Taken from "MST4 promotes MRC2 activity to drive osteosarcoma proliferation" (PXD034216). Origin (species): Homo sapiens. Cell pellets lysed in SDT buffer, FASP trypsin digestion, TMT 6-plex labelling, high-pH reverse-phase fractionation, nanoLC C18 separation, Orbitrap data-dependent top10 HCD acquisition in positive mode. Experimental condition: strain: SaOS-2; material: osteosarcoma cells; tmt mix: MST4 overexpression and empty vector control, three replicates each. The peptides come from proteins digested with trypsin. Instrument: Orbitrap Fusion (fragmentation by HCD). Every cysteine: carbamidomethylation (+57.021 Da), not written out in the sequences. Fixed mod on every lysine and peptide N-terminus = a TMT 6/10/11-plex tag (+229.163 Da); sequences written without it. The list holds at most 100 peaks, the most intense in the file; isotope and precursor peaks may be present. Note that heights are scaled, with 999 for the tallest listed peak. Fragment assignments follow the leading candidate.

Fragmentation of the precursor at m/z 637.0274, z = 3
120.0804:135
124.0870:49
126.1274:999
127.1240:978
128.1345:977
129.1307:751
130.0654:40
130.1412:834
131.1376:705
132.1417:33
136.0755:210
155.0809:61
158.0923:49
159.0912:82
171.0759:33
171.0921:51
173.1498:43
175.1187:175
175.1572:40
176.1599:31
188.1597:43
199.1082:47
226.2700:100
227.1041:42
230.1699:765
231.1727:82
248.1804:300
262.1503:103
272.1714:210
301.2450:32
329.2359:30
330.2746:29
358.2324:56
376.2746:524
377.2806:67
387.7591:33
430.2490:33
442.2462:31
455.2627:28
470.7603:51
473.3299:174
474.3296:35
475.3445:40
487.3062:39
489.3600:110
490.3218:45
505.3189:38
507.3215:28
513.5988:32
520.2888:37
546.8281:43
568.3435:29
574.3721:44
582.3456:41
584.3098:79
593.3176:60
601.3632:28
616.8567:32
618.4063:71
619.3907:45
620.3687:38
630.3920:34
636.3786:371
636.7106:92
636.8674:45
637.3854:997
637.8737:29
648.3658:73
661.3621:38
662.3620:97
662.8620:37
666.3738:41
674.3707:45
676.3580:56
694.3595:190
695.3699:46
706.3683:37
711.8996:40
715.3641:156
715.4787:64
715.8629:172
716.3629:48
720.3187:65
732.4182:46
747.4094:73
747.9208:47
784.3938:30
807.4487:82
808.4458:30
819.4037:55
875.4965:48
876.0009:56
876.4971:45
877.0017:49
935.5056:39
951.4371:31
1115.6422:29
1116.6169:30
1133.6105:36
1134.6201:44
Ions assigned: 126.1274 (tag reporter), 127.1240 (tag reporter), 128.1345 (tag reporter), 129.1307 (tag reporter), 130.1412 (tag reporter), 131.1376 (tag reporter), 132.1417 (tag reporter M+1), 136.0755 (immonium Y), 230.1699 (tag ion), 231.1727 (tag ion M+1), 358.2324 (y4^2+), 376.2746 (y1), 377.2806 (y1 M+1), 430.2490 (b2), 489.3600 (y2), 593.3176 (b3), 618.4063 (y3), 676.3580 (b4-H2O), 694.3595 (b4), 807.4487 (b5), 808.4458 (b5 M+1), 935.5056 (b6)
Match: EAYTLQATSPEIK (99%)
Calculated monoisotopic mass: 1908.0610 Da
Error: -0.3 ppm
Backbone bonds with an ion: 9 of 12
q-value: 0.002
Organism: Homo sapiens
Residues the ladder does not order: E1-A2, A7-S9